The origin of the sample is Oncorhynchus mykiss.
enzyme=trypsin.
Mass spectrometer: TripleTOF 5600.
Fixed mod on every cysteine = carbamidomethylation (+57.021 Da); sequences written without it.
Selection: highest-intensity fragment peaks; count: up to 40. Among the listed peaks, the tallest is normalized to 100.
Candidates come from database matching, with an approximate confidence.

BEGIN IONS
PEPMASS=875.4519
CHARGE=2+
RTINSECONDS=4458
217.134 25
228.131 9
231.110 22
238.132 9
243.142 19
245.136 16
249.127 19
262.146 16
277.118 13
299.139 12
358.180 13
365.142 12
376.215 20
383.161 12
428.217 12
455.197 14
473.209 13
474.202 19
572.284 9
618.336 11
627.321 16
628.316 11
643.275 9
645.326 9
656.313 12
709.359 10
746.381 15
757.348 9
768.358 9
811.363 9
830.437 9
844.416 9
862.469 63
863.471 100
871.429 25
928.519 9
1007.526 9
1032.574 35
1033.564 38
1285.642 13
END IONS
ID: EFVDNLGIPFLEASAK (probable, 90%)
Elemental formula: C81H124N18O25
Monoisotopic mass: 1748.8985 Da
Mass error: -5.3 ppm
Matched intensity: 26%
Bonds covered: 3 of 15
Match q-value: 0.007
Neutral mass: 1748.889 Da
Residues whose order the peaks leave open: E1-F2, V3-L6, G7-I8, P9-K16
Peak assignments:
| m/z | ion |
|---|---|
| 249.127 | a(2) |
| 277.118 | b(2) |
| 358.180 | b(3)-H2O |
| 645.326 | int. PFLEAS |
| 757.348 | b(7)-H2O |
| 862.469 | y(8) |
| 871.429 | b(8)-NH3 |
| 1032.574 | y(10) |